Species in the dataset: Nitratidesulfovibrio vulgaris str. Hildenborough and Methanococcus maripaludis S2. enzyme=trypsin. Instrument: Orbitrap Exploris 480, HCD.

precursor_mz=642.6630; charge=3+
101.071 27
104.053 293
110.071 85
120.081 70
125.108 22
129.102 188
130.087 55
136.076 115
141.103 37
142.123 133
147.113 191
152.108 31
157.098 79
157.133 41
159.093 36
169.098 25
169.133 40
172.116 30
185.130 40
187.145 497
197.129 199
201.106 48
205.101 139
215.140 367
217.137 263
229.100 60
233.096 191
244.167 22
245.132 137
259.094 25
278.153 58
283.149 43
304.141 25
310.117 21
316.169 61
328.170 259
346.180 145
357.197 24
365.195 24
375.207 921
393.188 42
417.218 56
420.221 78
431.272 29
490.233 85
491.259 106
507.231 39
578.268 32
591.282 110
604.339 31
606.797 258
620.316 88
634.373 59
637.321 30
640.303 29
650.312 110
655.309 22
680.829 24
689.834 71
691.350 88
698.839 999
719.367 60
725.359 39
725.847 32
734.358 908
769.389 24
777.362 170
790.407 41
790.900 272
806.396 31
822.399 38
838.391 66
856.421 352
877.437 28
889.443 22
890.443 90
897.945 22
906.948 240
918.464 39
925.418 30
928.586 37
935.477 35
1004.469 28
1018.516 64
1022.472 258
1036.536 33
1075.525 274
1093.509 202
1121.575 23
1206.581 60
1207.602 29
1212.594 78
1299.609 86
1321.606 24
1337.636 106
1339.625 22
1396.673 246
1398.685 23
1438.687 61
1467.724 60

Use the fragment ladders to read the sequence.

Precursor m/z 642.6630, charge 3+, neutral mass 1924.967 Da.

From the C-terminus, the y series, with water plus one proton (19.018) as its origin:
y1 147.113: +128.095 = K
y2 278.153: +131.040 = M
y3 375.207: +97.054 = P
y4 490.233: +115.026 = D
y5 591.282: +101.049 = T
y6 777.362: +186.080 = W
y7 890.443: +113.081 = L/I
y9 1075.525: +185.082 = possibly A + N, or G + Q
y10 1212.594: +137.069 = H
y11 1299.609: +87.015 = S
y12 1396.673: +97.064 = P
Whole peptide (MH+) minus the last y ion: 529.30 = a stretch that the mass alone does not identify

With a proton (1.007) as the starting point, the b ladder from the N-terminus reads:
b2 215.140: +214.133 = possibly L/I + T
b3 346.180: +131.040 = M
b? 1036.536: +690.356 = a stretch that the mass alone does not identify

Given the precursor mass, the b ion at 346.180 and the y ion at 1396.673 break bonds that are 184.13 apart: possibly A + L/I

Combined: [214.133 Da]M[184.13 Da]PSH[185.082 Da]LWTDPMK. These steps give only the mass of each gap. Each L may be isoleucine.

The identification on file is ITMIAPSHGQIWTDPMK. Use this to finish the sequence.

214.133: IT, 214.132 by calculation
184.13: IA, 184.121 by calculation
185.082: GQ, 185.080 by calculation
The peptide's calculated mass is 1924.954 Da.

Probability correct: 99%
Identified fragments: [(147.113, "y1"), (278.153, "y2"), (375.207, "y3"), (490.233, "y4"), (591.282, "y5"), (777.362, "y6"), (890.443, "y7"), (1075.525, "y9"), (1212.594, "y10"), (606.797, "y10^2"), (1299.609, "y11"), (650.312, "y11^2"), (1396.673, "y12"), (698.839, "y12^2"), (734.358, "y13^2"), (790.900, "y14^2"), (856.421, "y15^2"), (906.948, "y16^2"), (215.140, "b2"), (346.180, "b3"), (1036.536, "b10"), (129.102, "y1-18"), (130.087, "y1-17"), (357.197, "y3-18"), (689.834, "y12-18^2"), (725.359, "y13-18^2"), (725.847, "y13-17^2"), (897.945, "y16-18^2"), (197.129, "b2-18"), (328.170, "b3-18"), (417.218, "b8-18^2"), (187.145, "a2"), (141.103, "AP-28 internal"), (157.133, "IA-28 internal"), (169.098, "AP internal"), (185.130, "IA internal"), (201.106, "PM-28 internal"), (205.101, "TM-28 internal"), (217.137, "MI-28 internal"), (229.100, "PM internal"), (233.096, "TM internal"), (245.132, "MI internal"), (316.169, "MIA internal"), (393.188, "APSH internal"), (507.231, "PSHGQ internal"), (620.316, "PSHGQI internal"), (101.071, "immonium Q"), (104.053, "immonium M"), (110.071, "immonium H"), (159.093, "immonium W")]